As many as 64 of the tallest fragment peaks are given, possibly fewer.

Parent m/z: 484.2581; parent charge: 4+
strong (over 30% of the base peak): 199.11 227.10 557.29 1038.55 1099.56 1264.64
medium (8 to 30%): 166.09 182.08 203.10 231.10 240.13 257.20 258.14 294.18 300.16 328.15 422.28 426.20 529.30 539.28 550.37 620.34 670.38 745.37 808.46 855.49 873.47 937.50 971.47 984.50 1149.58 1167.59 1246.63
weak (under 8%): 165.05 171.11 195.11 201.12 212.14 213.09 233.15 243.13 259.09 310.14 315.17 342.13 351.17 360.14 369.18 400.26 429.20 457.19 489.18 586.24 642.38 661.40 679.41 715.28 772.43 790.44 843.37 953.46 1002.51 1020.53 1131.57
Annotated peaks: y1 = 166.09 | internal-GL = 171.11 | internal-PE-CO = 199.11 | internal-ET-CO = 203.10 | internal-ET-H2O = 213.09 | internal-PE = 227.10 | internal-ET = 231.10 | b2-H2O = 240.13 | internal-LE = 243.13 | internal-KK = 257.20 | b2 = 258.14 | internal-EE = 259.09 | y2 = 294.18 | internal-EGL = 300.16 | internal-PET-H2O = 310.14 | b3 = 315.17 | internal-PET = 328.15 | internal-ETE-H2O = 342.13 | internal-ETE = 360.14 | y3 = 422.28 | internal-EGLE = 429.20 | internal-PETE = 457.19 | internal-ETEE = 489.18 | a5 = 529.30 | b5-H2O = 539.28 | y4 = 550.37 | b5 = 557.29 | internal-PETEE = 586.24 | a6 = 642.38 | y5-H2O = 661.40 | b6 = 670.38 | y5 = 679.41 | internal-PETEEE = 715.28 | y12-NH3(2+) = 745.37 | y6-H2O = 790.44 | y6 = 808.46 | y7 = 937.50 | y8-H2O = 1020.53 | y8 = 1038.55 | y9-H2O = 1149.58 | y9 = 1167.59 | y10-H2O = 1246.63 | y10 = 1264.64
Leading candidate: KEGLELPETEEEKKKF
How sure: very high
Modified residues: none
Monoisotopic mass: 1933.0044 Da
Error: -0.6 ppm
Intensity explained: 78%
Cleavages seen: 13 of 15
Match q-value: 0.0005
Termini: one end was not made by the enzyme
Order taken from the database: K1-E2, L4-E5

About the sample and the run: The origin of the sample is Caenorhabditis elegans. Protease for the digest: chymotrypsin.